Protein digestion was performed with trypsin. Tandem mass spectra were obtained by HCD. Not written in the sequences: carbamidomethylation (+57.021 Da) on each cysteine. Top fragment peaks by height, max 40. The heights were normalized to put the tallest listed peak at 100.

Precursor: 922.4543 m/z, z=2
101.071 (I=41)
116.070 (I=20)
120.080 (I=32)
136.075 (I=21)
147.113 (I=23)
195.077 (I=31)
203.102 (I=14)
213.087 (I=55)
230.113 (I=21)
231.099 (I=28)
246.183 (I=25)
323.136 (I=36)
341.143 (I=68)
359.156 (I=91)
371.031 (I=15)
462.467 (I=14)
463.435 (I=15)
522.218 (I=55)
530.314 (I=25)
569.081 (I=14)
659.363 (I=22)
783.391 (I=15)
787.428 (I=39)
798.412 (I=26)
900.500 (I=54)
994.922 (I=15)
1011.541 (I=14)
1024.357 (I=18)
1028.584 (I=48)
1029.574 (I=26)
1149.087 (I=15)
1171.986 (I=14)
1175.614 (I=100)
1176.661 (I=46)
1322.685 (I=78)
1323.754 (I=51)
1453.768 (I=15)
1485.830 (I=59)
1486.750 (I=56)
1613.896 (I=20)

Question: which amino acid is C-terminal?
K, that is, lysine.

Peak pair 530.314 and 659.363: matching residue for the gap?
The spacing of 129.049 matches glutamate (E), whose residue mass is 129.043.

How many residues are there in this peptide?
Residues: 14.

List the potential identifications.
(+42.01)-TSQYFFQLQEHFVK
Confidence: near certain, 99%

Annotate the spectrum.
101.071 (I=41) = immonium Q
116.070 (I=20) = a1
120.080 (I=32) = immonium F
136.075 (I=21) = immonium Y
147.113 (I=23) = y1
195.077 (I=31) = n/a
203.102 (I=14) = a2
213.087 (I=55) = b2-H2O
230.113 (I=21) = n/a
231.099 (I=28) = b2
246.183 (I=25) = y2
323.136 (I=36) = n/a
341.143 (I=68) = b3-H2O
359.156 (I=91) = b3
371.031 (I=15) = n/a
462.467 (I=14) = n/a
463.435 (I=15) = n/a
522.218 (I=55) = b4
530.314 (I=25) = y4
569.081 (I=14) = n/a
659.363 (I=22) = y5
783.391 (I=15) = n/a
787.428 (I=39) = n/a
798.412 (I=26) = y12-H2O²⁺
900.500 (I=54) = y7
994.922 (I=15) = n/a
1011.541 (I=14) = y8-NH3
1024.357 (I=18) = n/a
1028.584 (I=48) = n/a
1029.574 (I=26) = n/a
1149.087 (I=15) = n/a
1171.986 (I=14) = n/a
1175.614 (I=100) = y9
1176.661 (I=46) = n/a
1322.685 (I=78) = y10
1323.754 (I=51) = n/a
1453.768 (I=15) = n/a
1485.830 (I=59) = n/a
1486.750 (I=56) = n/a
1613.896 (I=20) = n/a

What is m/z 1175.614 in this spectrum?
It is y9 at m/z 1175.614: the last 9 residues (FQLQEHFVK), charge 1+.

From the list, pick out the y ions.
y1, y2, y4, y5, y7, y9 and y10.